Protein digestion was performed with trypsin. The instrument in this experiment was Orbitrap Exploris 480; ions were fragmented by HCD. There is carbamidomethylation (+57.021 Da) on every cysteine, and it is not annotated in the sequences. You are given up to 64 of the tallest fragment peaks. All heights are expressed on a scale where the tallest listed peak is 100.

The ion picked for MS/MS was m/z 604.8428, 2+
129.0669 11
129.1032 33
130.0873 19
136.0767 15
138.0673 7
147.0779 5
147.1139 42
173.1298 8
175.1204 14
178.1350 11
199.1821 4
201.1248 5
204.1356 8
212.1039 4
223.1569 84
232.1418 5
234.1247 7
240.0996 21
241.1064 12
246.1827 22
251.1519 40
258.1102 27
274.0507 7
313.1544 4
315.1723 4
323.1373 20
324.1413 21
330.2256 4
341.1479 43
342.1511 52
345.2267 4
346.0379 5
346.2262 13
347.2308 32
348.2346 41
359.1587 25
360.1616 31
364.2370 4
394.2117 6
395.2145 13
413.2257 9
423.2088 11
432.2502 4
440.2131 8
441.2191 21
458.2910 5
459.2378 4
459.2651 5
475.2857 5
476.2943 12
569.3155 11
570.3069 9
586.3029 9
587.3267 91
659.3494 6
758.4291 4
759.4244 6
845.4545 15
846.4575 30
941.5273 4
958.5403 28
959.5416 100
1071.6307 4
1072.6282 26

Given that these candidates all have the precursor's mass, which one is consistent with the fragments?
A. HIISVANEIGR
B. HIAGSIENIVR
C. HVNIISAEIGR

Answer: A
Matched b and y ions by option: 10 for A, 4 for B and 4 for C.

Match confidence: 0.99
Assigned peaks:
| m/z | ion |
|---|---|
| 175.1204 | y1 |
| 223.1569 | a2 |
| 232.1418 | y2 |
| 251.1519 | b2 |
| 345.2267 | y3 |
| 346.2262 | b3-18 |
| 364.2370 | b3 |
| 570.3069 | y5-18 |
| 659.3494 | y6 |
| 758.4291 | y7 |
| 845.4545 | y8 |
| 846.4575 | b8-18 |
| 958.5403 | y9 |
| 959.5416 | b9-18 |
| 1071.6307 | y10 |